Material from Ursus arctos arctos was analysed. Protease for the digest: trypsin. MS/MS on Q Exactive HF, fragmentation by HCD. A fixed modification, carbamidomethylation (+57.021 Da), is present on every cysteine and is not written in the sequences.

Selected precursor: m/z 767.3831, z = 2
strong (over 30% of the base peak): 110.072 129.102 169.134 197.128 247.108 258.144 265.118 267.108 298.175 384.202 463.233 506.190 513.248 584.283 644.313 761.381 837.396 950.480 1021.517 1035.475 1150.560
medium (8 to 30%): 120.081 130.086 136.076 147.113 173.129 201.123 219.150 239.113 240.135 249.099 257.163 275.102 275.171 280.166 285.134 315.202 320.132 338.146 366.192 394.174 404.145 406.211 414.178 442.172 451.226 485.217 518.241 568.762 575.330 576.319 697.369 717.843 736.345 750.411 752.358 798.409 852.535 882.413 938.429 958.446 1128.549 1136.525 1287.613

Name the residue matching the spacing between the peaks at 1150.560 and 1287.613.
Difference 137.053, in line with histidine (H) (residue mass 137.059).

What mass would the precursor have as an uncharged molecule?
M = (m/z − 1.00728) × 2 = 1532.752 Da.

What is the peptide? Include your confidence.
VFHEAITCIGMQK (confidence 99%)

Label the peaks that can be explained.
y1 147.113, y2 275.171, y3 406.211, y4 463.233, y5 576.319, y6 736.345, y7 837.396, y8 950.480, y9 1021.517, y10 1150.560, y11 1287.613, y11^2+ 644.313, y12^2+ 717.843, b3 384.202, b4 513.248, b5 584.283, b6 697.369, b7 798.409, b8 958.446, b10 1128.549, y1-H2O 129.102, y1-NH3 130.086, y2-H2O 257.163, y2-NH3 258.144, b3-H2O 366.192, a2 219.150, int(HE-CO) 239.113, int(HE-H2O) 249.099, int(HE) 267.108, int(FH) 285.134, int(HEA-H2O) 320.132, int(HEA) 338.146, int(FHE) 414.178, int(HEAI) 451.226, int(FHEA) 485.217, Imm-H 110.072, Imm-F 120.081

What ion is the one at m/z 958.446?
m/z 958.446 is b8: the first 8 residues (VFHEAITC), charge 1+.

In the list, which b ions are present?
b3, b4, b5, b6, b7, b8 and b10.

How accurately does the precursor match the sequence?
Referenced to the computed m/z of 767.3813, the error is +2.4 ppm.

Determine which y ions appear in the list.
y1, y2, y3, y4, y5, y6, y7, y8, y9, y10, y11 and y12.